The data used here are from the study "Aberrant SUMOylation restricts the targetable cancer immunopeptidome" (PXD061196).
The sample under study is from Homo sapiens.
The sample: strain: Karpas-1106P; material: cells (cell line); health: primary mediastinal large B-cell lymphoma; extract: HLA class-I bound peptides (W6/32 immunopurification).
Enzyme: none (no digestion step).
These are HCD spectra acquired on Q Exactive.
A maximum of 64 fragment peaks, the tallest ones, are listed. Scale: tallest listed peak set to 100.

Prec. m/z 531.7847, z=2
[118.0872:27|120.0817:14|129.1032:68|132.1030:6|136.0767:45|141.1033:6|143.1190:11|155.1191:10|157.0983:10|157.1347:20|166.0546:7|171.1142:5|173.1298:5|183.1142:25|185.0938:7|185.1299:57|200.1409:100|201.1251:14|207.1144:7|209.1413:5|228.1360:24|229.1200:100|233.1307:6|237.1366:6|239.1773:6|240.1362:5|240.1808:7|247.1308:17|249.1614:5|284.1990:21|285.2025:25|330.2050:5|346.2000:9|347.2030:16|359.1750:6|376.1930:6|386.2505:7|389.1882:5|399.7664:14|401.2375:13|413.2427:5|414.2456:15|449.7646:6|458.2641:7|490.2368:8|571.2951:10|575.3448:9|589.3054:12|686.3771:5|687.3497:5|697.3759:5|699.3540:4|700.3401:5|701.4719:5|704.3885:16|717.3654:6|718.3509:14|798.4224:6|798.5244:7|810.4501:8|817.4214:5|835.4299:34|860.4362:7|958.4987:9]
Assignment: NLMEKTVEV
Estimated confidence: confident, 99%
Calculated mass: 1061.5427 Da; Intensity explained: 41%; Bonds covered: 6 of 8; Protein's organism: Homo sapiens; Precursor neutral mass: 1061.555 Da
Annotated peaks: 118.0872: y1; 247.1308: y2; 346.2000: y3; 575.3448: y5; 704.3885: y6; 835.4299: y7; 228.1360: b2; 359.1750: b3; 717.3654: b6; 229.1200: y2-18; 686.3771: y6-18; 817.4214: y7-18; 699.3540: b6-18; 700.3401: b6-17; 798.4224: b7-18; 200.1409: a2; 389.1882: MEK internal; 458.2641: EKTV internal; 490.2368: MEKT internal